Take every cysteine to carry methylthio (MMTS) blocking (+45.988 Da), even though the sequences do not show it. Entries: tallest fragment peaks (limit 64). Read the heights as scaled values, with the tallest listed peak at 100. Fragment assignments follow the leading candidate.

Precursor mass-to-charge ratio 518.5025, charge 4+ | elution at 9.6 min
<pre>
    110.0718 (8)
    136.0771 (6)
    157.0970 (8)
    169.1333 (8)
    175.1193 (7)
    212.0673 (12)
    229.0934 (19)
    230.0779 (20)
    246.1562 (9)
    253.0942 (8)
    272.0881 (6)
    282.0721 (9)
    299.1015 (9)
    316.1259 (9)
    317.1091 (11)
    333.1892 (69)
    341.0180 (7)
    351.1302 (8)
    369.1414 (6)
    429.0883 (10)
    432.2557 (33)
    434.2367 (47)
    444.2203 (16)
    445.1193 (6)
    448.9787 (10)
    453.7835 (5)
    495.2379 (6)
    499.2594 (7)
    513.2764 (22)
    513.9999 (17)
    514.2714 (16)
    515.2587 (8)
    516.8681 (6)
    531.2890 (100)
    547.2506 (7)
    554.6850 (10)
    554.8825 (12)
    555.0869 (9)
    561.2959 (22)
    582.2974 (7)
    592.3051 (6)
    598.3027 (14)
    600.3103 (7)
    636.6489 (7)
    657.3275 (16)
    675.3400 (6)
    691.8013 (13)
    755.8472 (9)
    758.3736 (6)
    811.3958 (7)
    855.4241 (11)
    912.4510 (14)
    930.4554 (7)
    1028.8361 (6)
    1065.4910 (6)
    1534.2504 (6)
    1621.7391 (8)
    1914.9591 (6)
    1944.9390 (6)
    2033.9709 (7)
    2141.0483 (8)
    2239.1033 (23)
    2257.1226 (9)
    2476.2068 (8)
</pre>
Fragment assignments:
175.1193: y1
246.1562: y2
333.1892: y3
432.2557: y4
561.2959: y5
592.3051: y10++
514.2714: y13+++
598.3027: y15+++
448.9787: y15++++
636.6489: y16+++
691.8013: b11++
755.8472: b12++
547.2506: b13+++
515.2587: y9-NH3++
1621.7391: b13-H2O
513.9999: p-H2O++++
110.0718: H immonium
136.0771: Y immonium
Sequence: YDHDKTQHELDKEVSAR (0.99)
PTMs: none
Formula: C87H135N27O32
Precursor error: +2.0 ppm
Intensity explained: 32%
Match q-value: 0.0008
From protein: Uncharacterized protein (Tb10.26.0960, Q389N1)
Measured neutral mass: 2069.981 Da
Order not fixed by the main ion series: H3-D4, K5-Q7, H8-D11

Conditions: Species: Trypanosoma brucei. Conditions of this sample: strain: procyclic form; material: cells; genotype: N-terminal BioID2 fusion of TbUnc119 (3HA-BioID2-TbUnc119), cumate-inducible; treatment: proximity biotinylation bait: TbUnc119; extract: streptavidin affinity-purified biotinylated proteins, on-bead trypsin digest. The protease used was trypsin. Analysis was carried out on TripleTOF 5600.